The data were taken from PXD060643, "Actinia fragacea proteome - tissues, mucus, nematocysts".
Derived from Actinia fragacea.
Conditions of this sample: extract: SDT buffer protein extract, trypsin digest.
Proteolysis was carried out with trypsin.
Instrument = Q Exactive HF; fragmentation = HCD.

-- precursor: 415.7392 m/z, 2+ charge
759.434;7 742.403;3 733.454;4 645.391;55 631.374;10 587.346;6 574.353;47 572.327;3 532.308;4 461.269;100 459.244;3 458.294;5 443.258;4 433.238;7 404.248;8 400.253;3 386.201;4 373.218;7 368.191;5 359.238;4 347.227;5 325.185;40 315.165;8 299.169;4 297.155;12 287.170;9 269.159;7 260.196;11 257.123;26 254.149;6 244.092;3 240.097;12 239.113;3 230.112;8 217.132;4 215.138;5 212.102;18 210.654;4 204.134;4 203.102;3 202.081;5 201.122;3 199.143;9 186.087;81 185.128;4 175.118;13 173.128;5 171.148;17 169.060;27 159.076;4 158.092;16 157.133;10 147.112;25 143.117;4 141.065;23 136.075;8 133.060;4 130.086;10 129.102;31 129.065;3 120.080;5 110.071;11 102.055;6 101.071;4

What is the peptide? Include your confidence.
ANALGGSIK
P(correct): 99%

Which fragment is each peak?
y5 at 461.269; b2 at 186.087; y7 at 645.391; y6 at 574.353; y1-H2O at 129.102; b2-NH3 at 169.060; b3 at 257.123; y1 at 147.112; a2 at 158.092; b3-NH3 at 240.097; y2 at 260.196; internal AL-CO at 157.133; y1-NH3 at 130.086; internal LGGS at 315.165; y4 at 404.248; y8 at 759.434; internal SI-CO at 173.128; internal GGS at 202.081; y3 at 347.227; internal AL at 185.128; internal NAL at 299.169; y5-H2O at 443.258; internal SI at 201.122; y8-NH3 at 742.403; b3-H2O at 239.113